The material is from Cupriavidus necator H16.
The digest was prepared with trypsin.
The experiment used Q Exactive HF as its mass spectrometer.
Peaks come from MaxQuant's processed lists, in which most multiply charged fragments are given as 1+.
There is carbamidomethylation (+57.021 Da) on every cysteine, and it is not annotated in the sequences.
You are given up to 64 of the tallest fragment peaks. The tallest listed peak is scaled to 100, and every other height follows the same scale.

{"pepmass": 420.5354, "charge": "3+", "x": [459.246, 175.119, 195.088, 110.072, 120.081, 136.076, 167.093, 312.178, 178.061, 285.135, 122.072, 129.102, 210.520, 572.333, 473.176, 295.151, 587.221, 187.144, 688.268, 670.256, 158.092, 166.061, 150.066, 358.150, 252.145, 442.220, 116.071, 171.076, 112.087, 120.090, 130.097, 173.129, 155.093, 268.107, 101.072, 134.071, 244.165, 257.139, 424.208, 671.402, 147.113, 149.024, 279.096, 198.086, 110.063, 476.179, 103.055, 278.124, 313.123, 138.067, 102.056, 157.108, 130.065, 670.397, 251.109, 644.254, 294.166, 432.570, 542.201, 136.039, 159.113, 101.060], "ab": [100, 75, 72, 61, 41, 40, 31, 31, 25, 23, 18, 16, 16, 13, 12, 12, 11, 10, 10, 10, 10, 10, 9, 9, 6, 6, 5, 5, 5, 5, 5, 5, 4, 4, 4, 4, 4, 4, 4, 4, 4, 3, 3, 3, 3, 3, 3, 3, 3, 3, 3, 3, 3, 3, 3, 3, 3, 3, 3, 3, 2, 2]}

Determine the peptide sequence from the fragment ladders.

The neutral mass of the precursor (m/z 420.5354, 3+) is 1258.584 Da.

y ions, from the C-terminus, starting at water plus a proton (19.018):
y1 175.119: +156.101 = R
y2 312.178: +137.059 = H
y3 459.246: +147.068 = F
y4 572.333: +113.087 = L/I
Going from the last y ion to the whole peptide (MH+): 687.26 = a gap (residues unknown)

In the b series, reading runs from the N-terminus and begins at a proton (1.007):
b2 195.088: +194.081 = a gap that fits G + H (order open)
b3 358.150: +163.062 = Y
b4 473.176: +115.026 = D
b5 587.221: +114.045 = N
b6 688.268: +101.047 = T

Reading, N- to C-terminus: <194.081>YDNTLFHR (unresolved stretches are given as masses). L = Leu or Ile.

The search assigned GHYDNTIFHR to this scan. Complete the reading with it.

194.081: GH, 194.080 by calculation
Whole peptide: calculated 1258.584 Da, measured 1258.584.

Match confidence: 0.99
Peaks accounted for: y3 (459.246) | y1 (175.119) | b2 (195.088) | imm H (110.072) | imm F (120.081) | imm Y (136.076) | a2 (167.093) | y2 (312.178) | internal FH (285.135) | y4 (572.333) | b4 (473.176) | y2-NH3 (295.151) | b5 (587.221) | b6 (688.268) | b6-H2O (670.256) | y1-NH3 (158.092) | b3 (358.150) | y3-NH3 (442.220) | imm R-NH3 (112.087) | internal FH-CO (257.139) | internal YD (279.096) | y1-H2O (157.108) | y2-H2O (294.166)